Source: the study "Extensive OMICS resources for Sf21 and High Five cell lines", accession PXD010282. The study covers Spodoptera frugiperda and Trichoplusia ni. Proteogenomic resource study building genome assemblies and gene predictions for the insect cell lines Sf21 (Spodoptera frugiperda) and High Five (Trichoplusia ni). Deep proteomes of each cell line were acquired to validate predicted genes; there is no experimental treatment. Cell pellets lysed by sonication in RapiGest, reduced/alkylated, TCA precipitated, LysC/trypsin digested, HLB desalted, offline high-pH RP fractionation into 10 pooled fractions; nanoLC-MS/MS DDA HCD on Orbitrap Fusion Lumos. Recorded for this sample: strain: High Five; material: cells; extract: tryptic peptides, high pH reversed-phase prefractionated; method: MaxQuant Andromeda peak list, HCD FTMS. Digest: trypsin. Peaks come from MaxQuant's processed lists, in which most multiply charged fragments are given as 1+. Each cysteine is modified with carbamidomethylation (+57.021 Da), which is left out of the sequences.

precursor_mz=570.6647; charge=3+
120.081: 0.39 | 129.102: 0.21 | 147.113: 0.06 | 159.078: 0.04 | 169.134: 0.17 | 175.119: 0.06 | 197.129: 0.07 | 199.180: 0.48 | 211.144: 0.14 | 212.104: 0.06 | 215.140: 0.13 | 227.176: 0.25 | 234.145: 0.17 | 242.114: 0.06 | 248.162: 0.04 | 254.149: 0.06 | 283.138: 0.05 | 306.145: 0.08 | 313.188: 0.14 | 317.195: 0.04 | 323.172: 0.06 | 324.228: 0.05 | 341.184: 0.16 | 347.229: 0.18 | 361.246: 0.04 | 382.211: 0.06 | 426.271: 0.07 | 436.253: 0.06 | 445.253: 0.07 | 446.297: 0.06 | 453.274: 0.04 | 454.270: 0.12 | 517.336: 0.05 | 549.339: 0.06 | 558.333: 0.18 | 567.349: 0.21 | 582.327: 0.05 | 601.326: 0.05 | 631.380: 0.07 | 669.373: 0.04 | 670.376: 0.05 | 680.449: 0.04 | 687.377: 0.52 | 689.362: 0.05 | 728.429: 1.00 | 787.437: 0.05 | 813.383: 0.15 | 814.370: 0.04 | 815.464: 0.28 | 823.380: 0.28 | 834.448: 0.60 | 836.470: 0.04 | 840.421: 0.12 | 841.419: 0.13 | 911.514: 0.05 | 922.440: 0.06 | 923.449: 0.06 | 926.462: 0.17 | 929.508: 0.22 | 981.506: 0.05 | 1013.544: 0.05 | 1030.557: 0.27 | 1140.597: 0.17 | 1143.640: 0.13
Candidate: ILSGPVLTNSPNAVLSK
Probability correct: 0.99
PTMs: none | Error: -0.0 ppm | Matched intensity: 50% | Organism: Trichoplusia ni
Peaks accounted for: y1+ +K (147.11); y2+ +S (234.15); y3+ +L (347.23); y4+ +V (446.30); y5+ +A (517.34); y6+ +N (631.38); y7+ +P (728.43); y8+ +S (815.46); y9+ +N (929.51); y10+ +T (1030.56); y11+ +L (1143.64); b2+ +IL (227.18); b6+ (567.35); y1-H2O+ (129.10); y4-NH3++ (215.14); b6-H2O+ (549.34); a2+ (199.18); int(PV-CO) (169.13); int(PV) (197.13); int(PN) (212.10); int(SGP) (242.11); int(GPV) (254.15); int(SGPV) (341.18); int(PNAV) (382.21); int(PNAVLS) (582.33)